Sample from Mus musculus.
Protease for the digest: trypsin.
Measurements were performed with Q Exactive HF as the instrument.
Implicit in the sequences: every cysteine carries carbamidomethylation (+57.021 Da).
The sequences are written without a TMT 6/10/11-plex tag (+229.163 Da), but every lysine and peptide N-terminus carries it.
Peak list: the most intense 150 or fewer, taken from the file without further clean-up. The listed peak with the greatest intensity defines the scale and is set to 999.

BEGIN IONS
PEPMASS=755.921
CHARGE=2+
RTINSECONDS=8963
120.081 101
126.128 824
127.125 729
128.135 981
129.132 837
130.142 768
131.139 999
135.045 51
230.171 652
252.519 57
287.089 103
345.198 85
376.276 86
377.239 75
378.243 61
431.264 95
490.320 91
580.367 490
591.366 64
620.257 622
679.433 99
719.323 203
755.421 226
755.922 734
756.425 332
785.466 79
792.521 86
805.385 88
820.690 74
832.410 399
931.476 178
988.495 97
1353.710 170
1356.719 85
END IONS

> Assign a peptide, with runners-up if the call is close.
DCDVLVGFK [confident]

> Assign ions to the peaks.
y(1) 376.28
y(3) 580.37
y(4) 679.43
y(5) 792.52
b(1) 345.20
b(3) 620.26
b(4) 719.32
b(5) 832.41
b(6) 931.48
b(7) 988.50
p++ 755.92
F immonium 120.08
whole tag 230.17
reporter 126.13
reporter 127.13
reporter 128.14
reporter 129.13
reporter 130.14
reporter 131.14
p++ isotope 756.43

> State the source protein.
Serine incorporator 3 (Serinc3, Q9QZI9), residues 88 to 96.